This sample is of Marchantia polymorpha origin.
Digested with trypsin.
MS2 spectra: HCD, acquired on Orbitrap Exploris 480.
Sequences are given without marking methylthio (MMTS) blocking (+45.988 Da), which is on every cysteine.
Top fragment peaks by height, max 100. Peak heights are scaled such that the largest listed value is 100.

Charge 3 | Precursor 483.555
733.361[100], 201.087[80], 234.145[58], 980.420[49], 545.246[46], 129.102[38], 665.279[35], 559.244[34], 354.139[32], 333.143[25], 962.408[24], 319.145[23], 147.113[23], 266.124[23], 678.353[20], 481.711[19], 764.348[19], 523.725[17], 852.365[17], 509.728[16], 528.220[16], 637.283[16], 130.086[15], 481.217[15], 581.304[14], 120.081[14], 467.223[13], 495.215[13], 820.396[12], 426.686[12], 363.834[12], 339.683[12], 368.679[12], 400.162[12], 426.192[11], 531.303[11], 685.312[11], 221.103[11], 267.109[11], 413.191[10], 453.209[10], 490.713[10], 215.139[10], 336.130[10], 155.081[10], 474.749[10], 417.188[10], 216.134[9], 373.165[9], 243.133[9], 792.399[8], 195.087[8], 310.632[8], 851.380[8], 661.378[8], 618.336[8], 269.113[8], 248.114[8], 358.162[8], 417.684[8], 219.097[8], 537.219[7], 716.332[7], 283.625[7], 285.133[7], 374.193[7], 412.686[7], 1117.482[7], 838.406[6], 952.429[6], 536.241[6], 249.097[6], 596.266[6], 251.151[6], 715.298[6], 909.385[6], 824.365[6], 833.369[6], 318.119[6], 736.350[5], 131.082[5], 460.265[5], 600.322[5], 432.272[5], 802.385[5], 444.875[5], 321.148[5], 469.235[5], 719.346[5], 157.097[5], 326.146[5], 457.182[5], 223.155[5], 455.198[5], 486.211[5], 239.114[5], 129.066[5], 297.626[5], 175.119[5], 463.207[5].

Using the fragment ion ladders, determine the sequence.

The precursor, m/z 483.555 with charge state 3+, has neutral mass 1447.643 Da.

Take water plus a proton (19.018) as the start and read the y series from the C-terminus:
y2 219.097: +200.079 = a gap, perhaps A + E
y4 469.235: +250.138 = a gap, perhaps H + L/I
y6 685.312: +216.077 = a gap, perhaps D + T, or E + S
Delta mass, final y ion to intact peptide (MH+): 763.34 = a stretch that the mass alone does not identify

Here is the b series, read from the N-terminus and starting from a proton (1.007):
b ion 129.066: +128.059 = a gap, perhaps Q, or A + G
b ion 266.124: +137.058 = H
b ion 413.191: +147.067 = F
b ion 528.220: +115.029 = D
b ion 665.279: +137.059 = H
b ion 764.348: +99.069 = V
b ion 851.380: +87.032 = S
b ion 980.420: +129.040 = E
b ion 1117.482: +137.062 = H
From the last b ion to the whole peptide (MH+, less water): 313.16 = a stretch that the mass alone does not identify

The complement of y 219.097 lies 113.08 from b 1117.482: L/I

Result: {128.059}HFDHVSEHL{200.079}, incomplete where a mass is shown. L = Leu or Ile.

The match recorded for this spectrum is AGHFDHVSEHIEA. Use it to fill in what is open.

AG accounts for the 128.059 gap (calc. 128.059).
EA accounts for the 200.079 gap (calc. 200.080).
Calculated mass 1447.648 Da; observed 1447.643 Da.

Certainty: 0.99
Annotated peaks:
m/z 219.10: y2
m/z 469.24: y4
m/z 685.31: y6
m/z 129.07: b2
m/z 266.12: b3
m/z 413.19: b4
m/z 528.22: b5
m/z 665.28: b6
m/z 333.14: b6 2+
m/z 764.35: b7
m/z 851.38: b8
m/z 426.19: b8 2+
m/z 980.42: b9
m/z 490.71: b9 2+
m/z 1117.48: b10
m/z 559.24: b10 2+
m/z 201.09: y2-H2O
m/z 509.73: y9-H2O 2+
m/z 248.11: b3-H2O
m/z 833.37: b8-H2O
m/z 417.19: b8-H2O 2+
m/z 962.41: b9-H2O
m/z 481.71: b9-H2O 2+
m/z 637.28: a6
m/z 736.35: a7
m/z 952.43: a9
m/z 336.13: int(SEH-H2O)
m/z 354.14: int(SEH)
m/z 400.16: int(HFD)
m/z 453.21: int(HVSE)
m/z 457.18: int(GHFD)
m/z 467.22: int(SEHI)
m/z 537.22: int(HFDH)
m/z 120.08: F immonium